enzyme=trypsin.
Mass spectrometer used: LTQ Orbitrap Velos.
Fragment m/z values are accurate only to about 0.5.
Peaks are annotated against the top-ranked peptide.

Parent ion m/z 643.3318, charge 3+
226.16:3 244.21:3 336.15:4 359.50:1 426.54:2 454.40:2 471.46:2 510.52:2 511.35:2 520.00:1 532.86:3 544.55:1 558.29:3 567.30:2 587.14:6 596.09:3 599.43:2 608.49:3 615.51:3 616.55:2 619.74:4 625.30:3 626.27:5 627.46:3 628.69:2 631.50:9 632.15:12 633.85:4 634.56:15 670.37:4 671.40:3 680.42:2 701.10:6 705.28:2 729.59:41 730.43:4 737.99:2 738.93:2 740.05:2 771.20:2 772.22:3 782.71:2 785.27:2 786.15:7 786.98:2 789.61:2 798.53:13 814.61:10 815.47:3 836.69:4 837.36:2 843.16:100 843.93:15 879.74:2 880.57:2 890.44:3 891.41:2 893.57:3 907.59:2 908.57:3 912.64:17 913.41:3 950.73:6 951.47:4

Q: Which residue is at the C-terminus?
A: That is lysine (K).

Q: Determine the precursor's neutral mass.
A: Multiplying (m/z − 1.00728) by 3 gives a neutral mass of 1926.974 Da.

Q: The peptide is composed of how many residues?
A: Residue count: 18.

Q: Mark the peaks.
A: 226.16 -> b2-H2O | 244.21 -> b2 | 625.30 -> b7 | 680.42 -> y6 | 701.10 -> y12++ | 729.59 -> y13++ | 786.15 -> y14++ | 814.61 -> y15++ | 843.16 -> y16++ | 890.44 -> y8

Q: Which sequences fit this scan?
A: NEGGLGPIHYPLLADFSK
Match probability: 99%

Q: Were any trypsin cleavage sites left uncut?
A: Missed sites: 0.